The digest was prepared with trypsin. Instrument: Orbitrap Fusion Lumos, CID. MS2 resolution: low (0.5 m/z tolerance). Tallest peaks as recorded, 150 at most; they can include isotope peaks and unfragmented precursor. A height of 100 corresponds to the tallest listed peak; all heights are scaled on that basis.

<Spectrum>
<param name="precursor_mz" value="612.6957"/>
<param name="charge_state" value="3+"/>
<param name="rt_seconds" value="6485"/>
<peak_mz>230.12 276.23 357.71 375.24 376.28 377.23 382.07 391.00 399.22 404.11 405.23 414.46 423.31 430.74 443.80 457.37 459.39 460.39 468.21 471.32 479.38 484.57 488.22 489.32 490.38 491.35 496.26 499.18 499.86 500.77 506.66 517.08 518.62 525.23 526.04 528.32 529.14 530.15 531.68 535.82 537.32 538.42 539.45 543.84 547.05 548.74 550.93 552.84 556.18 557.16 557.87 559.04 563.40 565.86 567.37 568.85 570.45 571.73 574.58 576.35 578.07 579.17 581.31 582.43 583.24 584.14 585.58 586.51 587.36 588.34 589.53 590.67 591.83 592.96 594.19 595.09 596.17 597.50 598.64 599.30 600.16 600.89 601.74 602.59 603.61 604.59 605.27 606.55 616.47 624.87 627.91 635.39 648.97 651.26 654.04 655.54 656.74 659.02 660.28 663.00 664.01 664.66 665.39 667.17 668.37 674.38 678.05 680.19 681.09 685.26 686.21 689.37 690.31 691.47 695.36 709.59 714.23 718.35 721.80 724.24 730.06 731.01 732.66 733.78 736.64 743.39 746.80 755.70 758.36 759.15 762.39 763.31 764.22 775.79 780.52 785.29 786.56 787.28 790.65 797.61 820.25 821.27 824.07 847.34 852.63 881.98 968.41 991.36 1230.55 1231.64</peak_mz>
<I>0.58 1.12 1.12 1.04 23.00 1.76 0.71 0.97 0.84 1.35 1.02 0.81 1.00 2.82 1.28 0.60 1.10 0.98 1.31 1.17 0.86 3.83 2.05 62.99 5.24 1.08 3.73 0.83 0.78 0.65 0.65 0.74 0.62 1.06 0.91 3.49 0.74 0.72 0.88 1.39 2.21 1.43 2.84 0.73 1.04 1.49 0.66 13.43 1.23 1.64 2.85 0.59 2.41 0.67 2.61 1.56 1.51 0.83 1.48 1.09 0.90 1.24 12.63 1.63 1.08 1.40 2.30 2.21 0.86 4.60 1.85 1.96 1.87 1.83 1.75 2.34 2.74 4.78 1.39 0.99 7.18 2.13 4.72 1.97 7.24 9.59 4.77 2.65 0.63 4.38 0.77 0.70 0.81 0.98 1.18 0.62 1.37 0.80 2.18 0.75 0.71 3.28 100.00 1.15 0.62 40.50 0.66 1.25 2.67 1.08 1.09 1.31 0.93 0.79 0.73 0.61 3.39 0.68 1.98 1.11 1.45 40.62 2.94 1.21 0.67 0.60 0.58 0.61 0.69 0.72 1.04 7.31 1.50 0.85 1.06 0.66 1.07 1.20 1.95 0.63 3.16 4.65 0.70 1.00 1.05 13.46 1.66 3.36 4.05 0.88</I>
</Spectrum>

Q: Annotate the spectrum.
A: 376.28 y1 +K(+229.16), 489.32 y2 +L, 588.34 y3 +V, 537.32 y8++, 660.28 y10++ +VF, 763.31 b5, 430.74 b6++ +P, 991.36 b7 +M, 496.26 b7++, 552.84 b8++ +L, 581.31 b9++ +G, 624.87 b10++ +S, 674.38 b11++ +V, 731.01 b12++ +L, 528.32 y8-H2O++, 601.74 y9-H2O++, 1230.55 b10-H2O, 665.39 b11-H2O++, 377.23 y1 iso1, 490.38 y2 iso1, 589.53 y3 iso1, 764.22 b5 iso1, 1231.64 b10-H2O iso1

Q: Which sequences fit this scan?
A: (+229.16)-GTEVFPMLGSVLK(+229.16)
Match confidence: 0.99

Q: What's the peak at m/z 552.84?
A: m/z 552.84 = b8++; the first 8 residues (GTEVFPML), charge 2+.